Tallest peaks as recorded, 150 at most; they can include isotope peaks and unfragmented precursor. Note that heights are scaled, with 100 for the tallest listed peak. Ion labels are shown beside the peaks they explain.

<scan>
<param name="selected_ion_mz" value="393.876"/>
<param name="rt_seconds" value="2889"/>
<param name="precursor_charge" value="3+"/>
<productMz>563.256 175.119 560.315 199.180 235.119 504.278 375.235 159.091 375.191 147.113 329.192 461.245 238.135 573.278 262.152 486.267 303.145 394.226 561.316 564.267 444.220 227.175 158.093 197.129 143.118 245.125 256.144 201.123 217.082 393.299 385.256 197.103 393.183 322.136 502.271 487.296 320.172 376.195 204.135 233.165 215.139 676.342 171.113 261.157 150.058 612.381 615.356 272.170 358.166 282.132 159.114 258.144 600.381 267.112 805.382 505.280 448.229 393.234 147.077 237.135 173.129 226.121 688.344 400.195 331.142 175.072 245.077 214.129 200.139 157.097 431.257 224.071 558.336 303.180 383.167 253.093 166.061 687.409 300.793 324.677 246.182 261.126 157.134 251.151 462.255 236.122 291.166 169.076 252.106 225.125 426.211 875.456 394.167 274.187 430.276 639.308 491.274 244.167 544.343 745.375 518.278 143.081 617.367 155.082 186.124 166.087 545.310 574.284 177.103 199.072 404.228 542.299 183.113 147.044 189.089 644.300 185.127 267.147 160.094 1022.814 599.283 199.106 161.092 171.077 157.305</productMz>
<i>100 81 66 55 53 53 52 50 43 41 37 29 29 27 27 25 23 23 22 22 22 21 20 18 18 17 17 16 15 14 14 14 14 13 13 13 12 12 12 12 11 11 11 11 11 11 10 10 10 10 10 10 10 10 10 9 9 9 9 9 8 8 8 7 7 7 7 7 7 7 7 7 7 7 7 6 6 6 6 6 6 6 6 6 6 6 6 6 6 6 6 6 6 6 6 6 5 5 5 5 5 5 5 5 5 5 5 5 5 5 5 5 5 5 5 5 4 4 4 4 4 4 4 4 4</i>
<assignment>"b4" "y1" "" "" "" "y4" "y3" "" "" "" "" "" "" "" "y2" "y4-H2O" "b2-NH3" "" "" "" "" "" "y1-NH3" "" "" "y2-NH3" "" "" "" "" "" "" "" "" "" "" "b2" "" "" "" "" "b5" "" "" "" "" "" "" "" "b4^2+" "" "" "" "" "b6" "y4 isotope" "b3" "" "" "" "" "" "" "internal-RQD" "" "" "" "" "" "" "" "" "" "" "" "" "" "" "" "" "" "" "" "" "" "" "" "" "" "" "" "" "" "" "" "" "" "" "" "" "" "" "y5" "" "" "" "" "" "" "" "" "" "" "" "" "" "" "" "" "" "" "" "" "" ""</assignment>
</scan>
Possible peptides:
1. YRQDLELSR - 0.99
Mods: none | Elemental formula: C50H82N16O17 | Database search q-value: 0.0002 | Source protein: Nucleotide exchange factor SIL1 (Sil1, Q6P6S4) | Species: Rattus norvegicus | Observed mass: 1178.606 Da | Residues whose order the peaks leave open: Y1-R2

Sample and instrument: In terms of species, the sample is from Rattus norvegicus. Recorded for this sample: strain: Sprague-Dawley; material: liver; treatment: none (standard diet alone); dose: 0 mg/kg body weight; medium: standard diet; time: 12 weeks. For digestion, trypsin was used. Run on Q Exactive, fragmented with HCD.